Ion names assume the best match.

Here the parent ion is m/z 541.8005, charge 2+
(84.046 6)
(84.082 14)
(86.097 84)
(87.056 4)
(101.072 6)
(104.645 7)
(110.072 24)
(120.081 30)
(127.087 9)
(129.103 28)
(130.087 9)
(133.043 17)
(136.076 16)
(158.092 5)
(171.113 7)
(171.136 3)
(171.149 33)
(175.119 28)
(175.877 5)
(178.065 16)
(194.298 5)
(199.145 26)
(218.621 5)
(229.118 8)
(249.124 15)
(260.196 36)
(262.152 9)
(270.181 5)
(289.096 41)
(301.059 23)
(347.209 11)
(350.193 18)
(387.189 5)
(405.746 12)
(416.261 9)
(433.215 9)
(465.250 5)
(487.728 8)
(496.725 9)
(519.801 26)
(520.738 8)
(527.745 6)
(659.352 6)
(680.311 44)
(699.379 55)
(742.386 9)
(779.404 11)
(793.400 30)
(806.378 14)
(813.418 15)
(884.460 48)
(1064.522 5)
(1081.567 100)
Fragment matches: 175.119 y1 +R, 416.261 y3 +IQ, 699.379 y6 +PAD, 350.193 y6^2, 813.418 y7 +N, 884.460 y8 +A, 199.145 b2 +VV, 270.181 b3 +A, 158.092 y1-NH3, 171.149 a2, 84.046 Imm-Q-NH3, 86.097 Imm-L/I, 87.056 Imm-N, 101.072 Imm-Q
Match: VVANPADIQR
How sure: confident
Modified residues: none; Elemental formula: C46H79N15O15; Intensity explained: 35%; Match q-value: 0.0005; Precursor neutral mass: 1081.586 Da

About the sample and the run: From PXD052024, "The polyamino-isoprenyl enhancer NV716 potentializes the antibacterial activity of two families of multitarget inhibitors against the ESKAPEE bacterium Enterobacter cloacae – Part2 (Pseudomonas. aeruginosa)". Species of origin: Pseudomonas aeruginosa BWHPSA046. Conditions of this sample: strain: PAO1; material: total cell lysate; extract: streptavidin enrichment of desthiobiotin-clicked proteins. Digestion of the proteins employed trypsin. The experiment used Q Exactive Plus as its mass spectrometer. Charge deconvolution was applied to those fragments whose charge was readable.